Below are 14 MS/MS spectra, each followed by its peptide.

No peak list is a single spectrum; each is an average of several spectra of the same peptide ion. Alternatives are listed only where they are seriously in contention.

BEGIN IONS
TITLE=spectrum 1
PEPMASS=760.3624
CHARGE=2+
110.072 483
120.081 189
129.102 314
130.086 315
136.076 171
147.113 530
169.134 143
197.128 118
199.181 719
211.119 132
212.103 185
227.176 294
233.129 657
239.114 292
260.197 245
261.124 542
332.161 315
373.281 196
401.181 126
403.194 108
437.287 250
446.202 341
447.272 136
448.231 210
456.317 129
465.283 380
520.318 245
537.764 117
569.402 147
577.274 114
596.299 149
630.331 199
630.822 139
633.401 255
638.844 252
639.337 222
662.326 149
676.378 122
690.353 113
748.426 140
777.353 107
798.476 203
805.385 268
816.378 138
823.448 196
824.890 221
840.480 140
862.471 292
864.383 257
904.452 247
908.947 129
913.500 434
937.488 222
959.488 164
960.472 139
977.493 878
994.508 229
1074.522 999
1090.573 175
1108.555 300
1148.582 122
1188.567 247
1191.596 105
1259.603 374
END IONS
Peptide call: PYANPLSDVDWSR [99%]
Share of listed intensity explained: 28% | Backbone bonds with an ion: 7 of 12
Annotation:
mz,ion
448.231,y3 +WSR
662.326,y5 +VD
777.353,y6 +D
864.383,y7 +S
1074.522,y9 +PL
537.764,y9^2
1188.567,y10 +N
1259.603,y11 +A
261.124,b2 +PY
332.161,b3 +A
446.202,b4 +N
233.129,a2
401.181,VDW internal
136.076,immonium Y

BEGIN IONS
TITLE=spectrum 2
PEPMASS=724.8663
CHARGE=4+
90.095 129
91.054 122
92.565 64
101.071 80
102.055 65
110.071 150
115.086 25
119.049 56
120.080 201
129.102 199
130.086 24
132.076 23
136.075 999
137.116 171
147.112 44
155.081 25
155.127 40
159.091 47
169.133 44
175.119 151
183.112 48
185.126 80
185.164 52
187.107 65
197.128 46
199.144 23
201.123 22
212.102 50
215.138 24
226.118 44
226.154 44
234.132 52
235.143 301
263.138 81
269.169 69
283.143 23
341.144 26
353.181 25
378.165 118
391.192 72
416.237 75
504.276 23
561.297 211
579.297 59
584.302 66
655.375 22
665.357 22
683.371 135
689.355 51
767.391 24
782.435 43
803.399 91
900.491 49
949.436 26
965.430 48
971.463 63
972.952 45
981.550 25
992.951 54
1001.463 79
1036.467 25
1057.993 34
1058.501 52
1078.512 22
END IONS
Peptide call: PKDGSVVVLGYTDRIGSDAYNQGLSER [90%]
Share of listed intensity explained: 46% | Backbone bonds with an ion: 12 of 26 | Protein match: Outer membrane protein A (ompA, P0A910)
Annotation:
mz,ion
175.119,y1 +R
391.192,y3 +SE
504.276,y4 +L
561.297,y5 +G
689.355,y6 +Q
803.399,y7 +N
972.952,y17^2
1001.463,y18^2 +G
226.154,b2 +PK
584.302,b6
683.371,b7 +V
782.435,b8 +V
949.436,y8-NH3
992.951,y18-NH3^2
665.357,b7-H2O
655.375,a7
183.112,LS-H2O internal
187.107,SV internal
199.144,VV internal
201.123,LS internal
101.071,immonium Q
102.055,immonium E
136.075,immonium Y

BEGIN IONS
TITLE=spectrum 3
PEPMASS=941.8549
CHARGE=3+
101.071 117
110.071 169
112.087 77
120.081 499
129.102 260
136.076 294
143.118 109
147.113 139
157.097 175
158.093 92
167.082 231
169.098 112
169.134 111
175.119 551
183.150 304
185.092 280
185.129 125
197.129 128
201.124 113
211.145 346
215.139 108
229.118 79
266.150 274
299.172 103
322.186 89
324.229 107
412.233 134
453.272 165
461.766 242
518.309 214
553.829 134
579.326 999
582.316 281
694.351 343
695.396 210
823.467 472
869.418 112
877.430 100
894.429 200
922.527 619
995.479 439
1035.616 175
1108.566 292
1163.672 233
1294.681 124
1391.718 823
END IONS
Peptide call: PLLEELQVLAGVAVPSVITAEN[+0.9840]GTVFR [99%]
Share of listed intensity explained: 81% | Backbone bonds with an ion: 18 of 26 | Protein match: Ribosomal RNA dihydrouridine synthase (rdsA, P37631)
Annotation:
mz,ion
175.119,y1 +R
322.186,y2 +F
579.326,y5 +GTV
694.351,y6 +N[+0.9840]
894.429,y8 +AE
995.479,y9 +T
1108.566,y10 +I
1294.681,y12 +SV
1391.718,y13 +P
211.145,b2 +PL
324.229,b3 +L
453.272,b4 +E
582.316,b5 +E
695.396,b6 +L
823.467,b7 +Q
922.527,b8 +V
1035.616,b9 +L
1163.672,b11 +AG
158.093,y1-NH3
183.150,a2
129.102,GV-CO internal
157.097,GV internal
167.082,PS-H2O internal
169.134,VP-CO internal
185.092,PS internal
185.129,LA internal
197.129,VP internal
201.124,TV internal
215.139,IT internal
299.172,AGVA internal
101.071,immonium Q
112.087,immonium R-NH3
120.081,immonium F

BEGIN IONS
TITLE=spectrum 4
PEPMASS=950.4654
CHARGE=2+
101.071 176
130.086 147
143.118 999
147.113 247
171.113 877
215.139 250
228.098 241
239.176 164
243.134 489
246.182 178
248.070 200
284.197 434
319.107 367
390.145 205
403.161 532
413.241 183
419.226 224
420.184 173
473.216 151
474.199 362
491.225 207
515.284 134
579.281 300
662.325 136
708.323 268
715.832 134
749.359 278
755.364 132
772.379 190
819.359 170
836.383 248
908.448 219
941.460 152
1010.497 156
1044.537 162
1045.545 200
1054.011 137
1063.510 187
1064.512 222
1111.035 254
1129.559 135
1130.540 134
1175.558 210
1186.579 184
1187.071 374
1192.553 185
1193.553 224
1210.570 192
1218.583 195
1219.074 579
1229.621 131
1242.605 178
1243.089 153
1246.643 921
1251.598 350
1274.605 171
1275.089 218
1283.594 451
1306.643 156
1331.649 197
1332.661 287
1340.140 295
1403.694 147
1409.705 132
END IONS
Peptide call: QYQAYPIQGSGFELNGK [90%]
Share of listed intensity explained: 24% | Backbone bonds with an ion: 6 of 16
Annotation:
mz,ion
147.113,y1 +K
908.448,y9
1246.643,y12 +PIQ
1409.705,y13 +Y
420.184,b3 +QYQ
491.225,b4 +A
1193.553,b11
130.086,y1-NH3
1229.621,y12-NH3
403.161,b3-NH3
473.216,b4-H2O
474.199,b4-NH3
1175.558,b11-H2O
101.071,a1
941.460,precursor-H2O^2

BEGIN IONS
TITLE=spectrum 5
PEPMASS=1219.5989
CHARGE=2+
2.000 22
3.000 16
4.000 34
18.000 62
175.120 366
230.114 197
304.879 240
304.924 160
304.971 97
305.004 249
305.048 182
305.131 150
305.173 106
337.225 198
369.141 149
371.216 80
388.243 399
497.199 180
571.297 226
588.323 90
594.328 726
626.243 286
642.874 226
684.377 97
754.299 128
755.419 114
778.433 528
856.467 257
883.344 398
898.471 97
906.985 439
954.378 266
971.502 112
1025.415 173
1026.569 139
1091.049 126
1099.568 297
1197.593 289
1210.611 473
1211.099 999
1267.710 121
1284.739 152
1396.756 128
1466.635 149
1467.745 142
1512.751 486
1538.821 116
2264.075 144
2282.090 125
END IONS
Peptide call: Q[-17.0265]EQQEQEAAELQAVTAIAEGRR [99%]
Share of listed intensity explained: 68% | Backbone bonds with an ion: 13 of 21 | Protein match: DNA-directed RNA polymerase subunit omega (rpoZ, P0A800)
Annotation:
mz,ion
175.120,y1 +R
388.243,y3 +GR
588.323,y5 +AE
1284.739,y12
642.874,y12^2
778.433,y15^2 +AAE
906.985,y17^2 +QE
971.502,y18^2 +E
1099.568,y20^2 +QQ
369.141,b3 +Q[-17.0265]EQ
497.199,b4 +Q
626.243,b5 +E
754.299,b6 +Q
883.344,b7 +E
954.378,b8 +A
1025.415,b9 +A
1466.635,b13
2264.075,b21
371.216,y3-NH3
571.297,y5-NH3
684.377,y6-NH3
755.419,y7-NH3
856.467,y8-NH3
1026.569,y10-NH3
1267.710,y12-NH3
1396.756,y13-NH3
1538.821,y15-NH3
898.471,y17-NH3^2
1091.049,y20-NH3^2
1210.611,precursor-H2O^2
1211.099,precursor-NH3^2

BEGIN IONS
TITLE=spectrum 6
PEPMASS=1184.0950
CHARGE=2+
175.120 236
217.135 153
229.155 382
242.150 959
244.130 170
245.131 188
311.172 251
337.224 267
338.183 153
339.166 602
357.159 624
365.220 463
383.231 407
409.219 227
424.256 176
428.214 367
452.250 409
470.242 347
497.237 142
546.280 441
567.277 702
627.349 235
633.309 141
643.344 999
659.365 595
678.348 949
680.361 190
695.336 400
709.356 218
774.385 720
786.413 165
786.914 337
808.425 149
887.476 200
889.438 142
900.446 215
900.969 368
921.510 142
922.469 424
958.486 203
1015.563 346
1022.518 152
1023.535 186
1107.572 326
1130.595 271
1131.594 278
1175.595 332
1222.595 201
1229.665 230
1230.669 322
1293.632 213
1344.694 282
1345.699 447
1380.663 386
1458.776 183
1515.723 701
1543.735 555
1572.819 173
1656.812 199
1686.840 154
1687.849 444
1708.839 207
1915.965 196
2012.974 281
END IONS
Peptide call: Q[-17.0265]NLLDIDN[+0.9840]LDVDKLDIHAYR [99%]
Share of listed intensity explained: 45% | Backbone bonds with an ion: 16 of 19
Annotation:
mz,ion
175.120,y1 +R
338.183,y2 +Y
409.219,y3 +A
546.280,y4 +H
659.365,y5 +I
774.385,y6 +D
887.476,y7 +L
1015.563,y8 +K
1130.595,y9 +D
1229.665,y10 +V
1344.694,y11 +D
1572.819,y13 +N[+0.9840]L
786.914,y13^2
1687.849,y14 +D
900.969,y15^2 +I
1915.965,y16 +D
958.486,y16^2
339.166,b3 +Q[-17.0265]NL
452.250,b4 +L
567.277,b5 +D
680.361,b6 +I
1708.839,b15
2012.974,b18-NH3
311.172,a3
424.256,a4
1175.595,precursor-NH3^2
1131.594,y9 isotope
1230.669,y10 isotope
1345.699,y11 isotope

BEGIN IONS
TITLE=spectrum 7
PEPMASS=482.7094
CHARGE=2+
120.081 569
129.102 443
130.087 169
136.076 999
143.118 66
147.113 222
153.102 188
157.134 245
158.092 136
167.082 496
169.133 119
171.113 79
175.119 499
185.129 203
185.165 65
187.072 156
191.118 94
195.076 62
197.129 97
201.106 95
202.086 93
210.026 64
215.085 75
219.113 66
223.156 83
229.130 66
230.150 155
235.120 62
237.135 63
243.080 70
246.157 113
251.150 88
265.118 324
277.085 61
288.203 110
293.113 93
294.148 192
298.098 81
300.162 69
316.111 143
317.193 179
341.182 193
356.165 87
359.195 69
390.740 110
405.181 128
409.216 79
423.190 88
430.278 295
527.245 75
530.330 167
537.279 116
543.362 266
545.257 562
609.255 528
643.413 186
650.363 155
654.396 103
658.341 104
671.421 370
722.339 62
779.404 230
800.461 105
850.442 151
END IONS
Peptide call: Q[-17.0265]MLGEEM[+15.9949]K [90%]
Share of listed intensity explained: 26% | Backbone bonds with an ion: 5 of 7 | Protein match: Malate synthase A (aceB, P08997)
Annotation:
mz,ion
147.113,y1 +K
294.148,y2 +M[+15.9949]
423.190,y3 +E
609.255,y5 +GE
722.339,y6 +L
243.080,b2 +Q[-17.0265]M
356.165,b3 +L
129.102,y1-H2O
130.087,y1-NH3
230.150,y2-CH4SO
359.195,y3-CH4SO
405.181,y3-H2O
545.257,y5-CH4SO
658.341,y6-CH4SO
215.085,a2

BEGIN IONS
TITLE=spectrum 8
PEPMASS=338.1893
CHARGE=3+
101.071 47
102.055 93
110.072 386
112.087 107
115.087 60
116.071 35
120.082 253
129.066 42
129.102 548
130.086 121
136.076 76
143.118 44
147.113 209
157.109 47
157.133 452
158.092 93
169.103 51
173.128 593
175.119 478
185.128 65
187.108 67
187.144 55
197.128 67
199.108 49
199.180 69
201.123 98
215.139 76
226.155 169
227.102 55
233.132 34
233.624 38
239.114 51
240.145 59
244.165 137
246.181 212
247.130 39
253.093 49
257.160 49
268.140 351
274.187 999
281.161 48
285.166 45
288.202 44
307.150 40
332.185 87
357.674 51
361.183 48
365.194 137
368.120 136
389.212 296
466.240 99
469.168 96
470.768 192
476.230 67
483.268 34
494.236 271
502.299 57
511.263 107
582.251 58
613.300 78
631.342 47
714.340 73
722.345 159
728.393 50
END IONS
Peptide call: QRPELDVR [99%]
Share of listed intensity explained: 41% | Backbone bonds with an ion: 6 of 7 | Protein match: CDP-diacylglycerol--serine O-phosphatidyltransferase PssA (pssA, P23830)
Annotation:
mz,ion
175.119,y1 +R
274.187,y2 +V
389.212,y3 +D
502.299,y4 +L
631.342,y5 +E
728.393,y6 +P
285.166,b2 +QR
511.263,b4 +PE
157.109,y1-H2O
158.092,y1-NH3
257.160,y2-NH3
268.140,b2-NH3
365.194,b3-NH3
494.236,b4-NH3
247.130,b4-H2O^2
722.345,b6-NH3
361.183,b6-H2O^2
101.071,a1
483.268,a4
332.185,precursor-H2O^3
102.055,immonium E
112.087,immonium R-NH3

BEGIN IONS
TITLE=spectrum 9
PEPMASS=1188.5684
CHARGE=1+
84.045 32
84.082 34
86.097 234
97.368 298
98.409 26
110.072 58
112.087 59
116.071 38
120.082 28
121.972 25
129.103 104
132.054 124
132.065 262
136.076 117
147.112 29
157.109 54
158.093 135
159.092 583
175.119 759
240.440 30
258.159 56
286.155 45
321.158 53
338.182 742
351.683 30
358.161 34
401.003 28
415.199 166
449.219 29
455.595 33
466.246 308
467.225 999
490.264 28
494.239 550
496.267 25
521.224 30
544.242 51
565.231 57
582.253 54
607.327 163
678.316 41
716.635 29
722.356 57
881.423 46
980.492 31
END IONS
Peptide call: Q[-17.0265]PVWLDEYR [99%]
Share of listed intensity explained: 79% | Backbone bonds with an ion: 7 of 8 | Protein match: NADH-quinone oxidoreductase subunit F (nuoF, P31979)
Annotation:
mz,ion
175.119,y1 +R
338.182,y2 +Y
467.225,y3 +E
582.253,y4 +D
881.423,y6 +WL
980.492,y7 +V
494.239,b4
607.327,b5 +L
722.356,b6 +D
157.109,y1-H2O
449.219,y3-H2O
565.231,y4-NH3
678.316,y5-NH3
84.045,a1
466.246,a4
258.159,VW-CO internal
286.155,VW internal
358.161,LDE internal
415.199,WLD internal
521.224,LDEY internal
544.242,WLDE internal
86.097,immonium L/I
112.087,immonium R-NH3
136.076,immonium Y
159.092,immonium W

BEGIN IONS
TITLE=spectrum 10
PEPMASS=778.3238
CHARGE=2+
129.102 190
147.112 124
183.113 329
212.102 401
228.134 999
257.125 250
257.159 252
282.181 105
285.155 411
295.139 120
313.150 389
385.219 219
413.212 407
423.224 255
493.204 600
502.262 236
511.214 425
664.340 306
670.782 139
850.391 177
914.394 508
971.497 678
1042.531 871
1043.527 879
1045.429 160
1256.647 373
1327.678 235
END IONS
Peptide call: Q[-17.0265]SPNTMSDM[+15.9949]AAFEK [90%]
Share of listed intensity explained: 31% | Backbone bonds with an ion: 4 of 13 | Protein match: Cytochrome bo(3) ubiquinol oxidase subunit 2 (cyoA, P0ABJ1)
Annotation:
mz,ion
147.112,y1 +K
423.224,y3 +FE
914.394,y8
1045.429,y9 +M
511.214,b5
129.102,y1-H2O
850.391,y8-CH4SO
670.782,y12-NH3^2
493.204,b5-H2O
295.139,PNT-H2O internal
313.150,PNT internal

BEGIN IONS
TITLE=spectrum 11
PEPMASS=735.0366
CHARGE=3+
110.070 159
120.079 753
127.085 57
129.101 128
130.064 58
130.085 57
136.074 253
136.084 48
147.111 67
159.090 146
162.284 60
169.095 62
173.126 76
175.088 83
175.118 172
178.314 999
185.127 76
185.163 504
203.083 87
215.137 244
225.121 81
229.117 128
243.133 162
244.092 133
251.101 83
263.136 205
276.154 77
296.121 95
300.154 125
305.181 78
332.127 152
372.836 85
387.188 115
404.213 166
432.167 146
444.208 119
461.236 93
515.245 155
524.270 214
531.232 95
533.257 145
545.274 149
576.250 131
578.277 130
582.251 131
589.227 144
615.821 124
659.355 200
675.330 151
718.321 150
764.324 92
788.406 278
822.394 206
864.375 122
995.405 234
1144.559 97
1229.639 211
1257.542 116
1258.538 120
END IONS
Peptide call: Q[-17.0265]LLEGMAFTPGSTVIVDQGEK [90%]
Share of listed intensity explained: 27% | Backbone bonds with an ion: 9 of 20 | Protein match: Multifunctional conjugation protein TraI (traI, P14565)
Annotation:
mz,ion
147.111,y1 +K
276.154,y2 +E
461.236,y4 +QG
576.250,y5 +D
675.330,y6 +V
788.406,y7 +I
1229.639,y12
225.121,b2 +Q[-17.0265]L
524.270,b5 +LEG
129.101,y1-H2O
130.085,y1-NH3
130.064,y2-NH3^2
444.208,y4-NH3
300.154,LEG internal
120.079,immonium F

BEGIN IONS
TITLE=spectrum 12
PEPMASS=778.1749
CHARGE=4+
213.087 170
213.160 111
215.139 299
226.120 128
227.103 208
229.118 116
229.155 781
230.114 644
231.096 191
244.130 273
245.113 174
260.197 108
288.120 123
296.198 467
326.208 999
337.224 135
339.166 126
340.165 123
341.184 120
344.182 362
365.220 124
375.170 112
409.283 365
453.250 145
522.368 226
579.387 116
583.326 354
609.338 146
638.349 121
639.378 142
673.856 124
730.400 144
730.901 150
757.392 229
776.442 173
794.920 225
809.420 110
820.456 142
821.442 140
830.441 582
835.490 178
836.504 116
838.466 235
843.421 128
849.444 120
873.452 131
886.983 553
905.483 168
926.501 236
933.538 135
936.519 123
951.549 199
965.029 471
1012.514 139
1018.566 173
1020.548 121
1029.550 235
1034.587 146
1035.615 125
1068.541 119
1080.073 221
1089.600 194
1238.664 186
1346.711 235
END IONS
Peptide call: PVVLLGSN[+0.9840]GLTEGVLAEIEQALEHHELIK [99%]
Share of listed intensity explained: 57% | Backbone bonds with an ion: 21 of 28 | Protein match: RNA-binding protein YhbY (yhbY, P0AGK4)
Annotation:
mz,ion
260.197,y2 +IK
639.378,y5 +HEL
776.442,y6 +H
905.483,y7 +E
453.250,y7^2
1018.566,y8 +L
1089.600,y9 +A
609.338,y10^2 +Q
1346.711,y11 +E
673.856,y11^2
730.400,y12^2 +I
794.920,y13^2 +E
830.441,y14^2 +A
886.983,y15^2 +L
936.519,y16^2 +V
965.029,y17^2 +G
1029.550,y18^2 +E
1080.073,y19^2 +T
296.198,b3 +PVV
409.283,b4 +L
522.368,b5 +L
579.387,b6 +G
838.466,b9 +SN[+0.9840]G
951.549,b10 +L
1238.664,b13 +TEG
1020.548,y18-H2O^2
820.456,b9-H2O
821.442,b9-NH3
933.538,b10-H2O
1034.587,b11-H2O
213.087,TE-H2O internal
213.160,VL internal
215.139,LT internal
231.096,TE internal
288.120,TEG internal
344.182,LTE internal
730.901,y12^2 isotope

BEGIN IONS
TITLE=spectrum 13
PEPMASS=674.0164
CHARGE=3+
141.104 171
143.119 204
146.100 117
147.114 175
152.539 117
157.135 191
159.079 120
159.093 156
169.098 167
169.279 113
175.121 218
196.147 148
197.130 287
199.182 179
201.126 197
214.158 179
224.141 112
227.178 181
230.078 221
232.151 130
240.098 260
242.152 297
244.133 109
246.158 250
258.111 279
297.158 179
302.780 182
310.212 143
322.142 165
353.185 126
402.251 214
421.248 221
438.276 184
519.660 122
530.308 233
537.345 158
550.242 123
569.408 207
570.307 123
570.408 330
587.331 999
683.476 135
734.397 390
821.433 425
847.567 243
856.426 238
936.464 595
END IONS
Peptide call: QIITVSVN[+0.9840]DLDSFGQGVAR [99%]
Share of listed intensity explained: 48% | Backbone bonds with an ion: 9 of 18 | Protein match: 23S rRNA (uracil(1939)-C(5))-methyltransferase RlmD (rlmD, P55135)
Annotation:
mz,ion
175.121,y1 +R
246.158,y2 +A
402.251,y4 +GV
530.308,y5 +Q
587.331,y6 +G
734.397,y7 +F
821.433,y8 +S
936.464,y9 +D
242.152,b2 +QI
570.307,y6-NH3
224.141,b2-H2O
438.276,b4-H2O
537.345,b5-H2O
214.158,a2
199.182,II-CO internal
201.126,TV internal
227.178,II internal

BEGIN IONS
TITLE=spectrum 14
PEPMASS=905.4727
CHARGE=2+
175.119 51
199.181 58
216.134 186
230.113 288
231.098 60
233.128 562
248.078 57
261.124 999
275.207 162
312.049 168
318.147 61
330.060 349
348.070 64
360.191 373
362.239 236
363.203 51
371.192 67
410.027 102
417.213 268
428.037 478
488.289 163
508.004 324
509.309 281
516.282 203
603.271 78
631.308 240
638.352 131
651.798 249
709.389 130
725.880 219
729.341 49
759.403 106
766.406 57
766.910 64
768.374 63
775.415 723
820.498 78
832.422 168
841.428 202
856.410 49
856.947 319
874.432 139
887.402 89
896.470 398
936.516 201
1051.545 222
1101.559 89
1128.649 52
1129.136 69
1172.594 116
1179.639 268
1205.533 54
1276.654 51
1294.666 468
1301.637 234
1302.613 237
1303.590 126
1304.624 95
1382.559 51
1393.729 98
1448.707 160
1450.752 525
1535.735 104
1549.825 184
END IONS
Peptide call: PYVGVDKDNLAEFSKK [99%]
Share of listed intensity explained: 72% | Backbone bonds with an ion: 14 of 15 | Protein match: D-galactose/methyl-galactoside binding periplasmic protein MglB (mglB, P0AEE5)
Annotation:
mz,ion
275.207,y2 +KK
362.239,y3 +S
509.309,y4 +F
638.352,y5 +E
709.389,y6 +A
936.516,y8 +NL
1051.545,y9 +D
1179.639,y10 +K
1294.666,y11 +D
1393.729,y12 +V
1450.752,y13 +G
725.880,y13^2
1549.825,y14 +V
775.415,y14^2
856.947,y15^2 +Y
261.124,b2 +PY
360.191,b3 +V
417.213,b4 +G
516.282,b5 +V
631.308,b6 +D
759.403,b7 +K
874.432,b8 +D
1101.559,b10 +NL
1172.594,b11 +A
1301.637,b12 +E
1448.707,b13 +F
1535.735,b14 +S
768.374,b14^2
832.422,b15^2 +K
1276.654,y11-H2O
766.406,y14-H2O^2
766.910,y14-NH3^2
233.128,a2
488.289,a5
896.470,precursor-H2O^2
216.134,SK internal
363.203,FSK internal
371.192,VGVD internal

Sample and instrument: Species sampled: Escherichia coli. Fragmentation used: HCD.